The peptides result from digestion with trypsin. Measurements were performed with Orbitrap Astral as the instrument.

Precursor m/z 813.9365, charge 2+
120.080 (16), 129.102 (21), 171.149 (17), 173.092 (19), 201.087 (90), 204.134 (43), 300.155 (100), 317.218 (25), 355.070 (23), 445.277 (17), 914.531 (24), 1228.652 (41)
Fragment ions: 204.134 (y2), 317.218 (y3), 445.277 (y4), 914.531 (y8), 1228.652 (y11), 201.087 (b2), 300.155 (b3), 129.102 (y1-H2O), 173.092 (a2)
Peptide call: AEVVGEQLENLQIGK
Estimated probability: 99%
Molecular formula: C70H119N19O25 | Monoisotopic mass: 1625.8625 Da | Error: -2.5 ppm | Bonds covered: 7 of 14